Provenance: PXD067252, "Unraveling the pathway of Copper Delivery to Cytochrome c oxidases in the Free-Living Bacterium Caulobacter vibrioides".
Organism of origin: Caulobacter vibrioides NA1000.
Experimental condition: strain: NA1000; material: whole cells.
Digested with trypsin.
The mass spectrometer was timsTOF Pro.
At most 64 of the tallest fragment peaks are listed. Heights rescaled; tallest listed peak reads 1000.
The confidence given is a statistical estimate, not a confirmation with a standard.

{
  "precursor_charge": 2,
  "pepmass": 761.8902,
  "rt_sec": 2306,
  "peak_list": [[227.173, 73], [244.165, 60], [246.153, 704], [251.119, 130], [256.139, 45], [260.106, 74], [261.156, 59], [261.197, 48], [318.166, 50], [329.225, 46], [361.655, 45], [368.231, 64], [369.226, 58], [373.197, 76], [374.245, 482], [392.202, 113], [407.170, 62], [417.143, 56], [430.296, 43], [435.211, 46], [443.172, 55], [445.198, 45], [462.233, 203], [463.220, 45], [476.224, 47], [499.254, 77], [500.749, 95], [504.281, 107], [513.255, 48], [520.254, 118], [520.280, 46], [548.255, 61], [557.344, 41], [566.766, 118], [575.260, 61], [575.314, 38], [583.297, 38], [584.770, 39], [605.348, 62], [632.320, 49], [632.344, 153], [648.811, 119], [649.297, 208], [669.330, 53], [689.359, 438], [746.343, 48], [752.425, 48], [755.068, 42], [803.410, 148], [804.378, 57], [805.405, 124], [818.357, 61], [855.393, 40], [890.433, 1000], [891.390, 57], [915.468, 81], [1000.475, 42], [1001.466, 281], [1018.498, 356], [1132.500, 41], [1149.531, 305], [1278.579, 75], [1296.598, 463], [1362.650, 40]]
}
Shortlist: {"LLFMQSNGGLTDAR": 0.99}
Chemical formula: C65H107N19O21S; Theoretical neutral mass: 1521.7610 Da; Intensity explained: 68%; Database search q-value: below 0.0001; Taxon: Caulobacter vibrioides
Peak assignments: 890.433 is y9 | 246.153 is y2 | 374.245 is b3 | 1296.598 is y12 | 689.359 is y7 | 1018.498 is y10 | 1149.531 is y11 | 1001.466 is y10-NH3 | 462.233 is y4 | 632.344 is y6 | 803.410 is y8 | 648.811 is y12++ | 566.766 is y11-NH3++ | 392.202 is int(LFM) | 500.749 is y10-H2O++ | 1278.579 is y12-H2O | 260.106 is int(MQ) | 227.173 is b2 | 575.260 is y11++ | 445.198 is y4-NH3 | 1000.475 is y10-H2O | 1132.500 is y11-NH3 | 575.314 is y5